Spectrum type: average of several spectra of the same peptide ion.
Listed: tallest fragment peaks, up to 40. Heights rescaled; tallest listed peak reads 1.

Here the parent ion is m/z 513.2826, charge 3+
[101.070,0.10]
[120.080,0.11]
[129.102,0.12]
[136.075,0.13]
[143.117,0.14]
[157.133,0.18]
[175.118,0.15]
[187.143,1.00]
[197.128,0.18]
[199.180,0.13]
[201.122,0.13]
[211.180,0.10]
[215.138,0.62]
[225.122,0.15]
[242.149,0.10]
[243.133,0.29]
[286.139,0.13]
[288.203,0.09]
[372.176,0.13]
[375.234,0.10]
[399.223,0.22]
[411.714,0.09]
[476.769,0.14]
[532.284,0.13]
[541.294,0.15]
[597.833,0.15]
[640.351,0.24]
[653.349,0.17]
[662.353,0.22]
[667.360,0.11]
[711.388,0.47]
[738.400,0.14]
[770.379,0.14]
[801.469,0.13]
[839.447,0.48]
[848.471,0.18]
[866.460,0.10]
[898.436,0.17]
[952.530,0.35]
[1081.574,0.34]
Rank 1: TLEIELQAQHSLR
How sure: 0.99
Formula: C66H112N20O22; Calculated mass: 1536.8260 Da; Source protein: Keratin, type I cuticular Ha2 (KRT32, Q14532); Location: 321-333; Stretches of unproven order: T1-L2, Q9-H10
Fragment annotation:
101.070	immonium Q
175.118	y1
187.143	a2
197.128	b2-H2O
201.122	SL internal
215.138	b2
225.122	LE-H2O internal
242.149	LQ internal
243.133	LE internal
288.203	y2
372.176	EIE internal
375.234	y3
411.714	y7-NH3^2
476.769	y8^2
532.284	y9-H2O^2
541.294	y9^2
597.833	y10^2
640.351	y5
653.349	y11-H2O^2
662.353	y11^2
711.388	y6
839.447	y7
952.530	y8
1081.574	y9

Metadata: Derived from Homo sapiens. Fragmentation used: HCD.